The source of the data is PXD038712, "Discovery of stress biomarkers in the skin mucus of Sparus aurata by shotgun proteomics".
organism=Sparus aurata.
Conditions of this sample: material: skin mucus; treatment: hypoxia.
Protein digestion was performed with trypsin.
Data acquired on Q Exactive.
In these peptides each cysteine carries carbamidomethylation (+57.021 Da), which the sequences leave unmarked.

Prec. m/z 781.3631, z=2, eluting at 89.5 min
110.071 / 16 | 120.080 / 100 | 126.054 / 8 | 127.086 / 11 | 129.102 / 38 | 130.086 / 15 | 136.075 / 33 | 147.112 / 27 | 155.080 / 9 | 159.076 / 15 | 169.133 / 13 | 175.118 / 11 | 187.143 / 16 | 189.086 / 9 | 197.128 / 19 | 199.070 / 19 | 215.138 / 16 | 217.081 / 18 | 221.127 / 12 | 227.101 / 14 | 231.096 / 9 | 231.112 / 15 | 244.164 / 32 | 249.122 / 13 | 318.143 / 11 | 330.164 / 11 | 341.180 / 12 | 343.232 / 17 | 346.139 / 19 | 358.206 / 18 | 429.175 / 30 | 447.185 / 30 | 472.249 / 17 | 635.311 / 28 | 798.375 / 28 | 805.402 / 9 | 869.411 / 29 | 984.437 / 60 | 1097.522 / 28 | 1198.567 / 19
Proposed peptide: ESFTLDAYYNNPK - confident
PTMs: none | Precursor mass error: +1.3 ppm | Matched intensity: 80% | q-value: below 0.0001 | Protein: Heat shock protein 4a (HSPA4, A0A671TS18) | Protein positions: 438-450 | Protein's organism: Sparus aurata | Order taken from the database: E1-S2
Fragment annotation:
120.080,immonium F
129.102,y1-H2O
130.086,y1-NH3
136.075,immonium Y
147.112,y1
187.143,int(TL-CO)
189.086,a2
197.128,int(TL-H2O)
199.070,b2-H2O
215.138,int(TL)
217.081,b2
221.127,int(FT-CO)
231.112,int(FT-H2O)
244.164,y2
249.122,int(FT)
330.164,int(TLD)
341.180,y3-NH3
346.139,b3-H2O
358.206,y3
447.185,b4-H2O
472.249,y4
635.311,y5
798.375,y6
869.411,y7
984.437,y8
1097.522,y9
1198.567,y10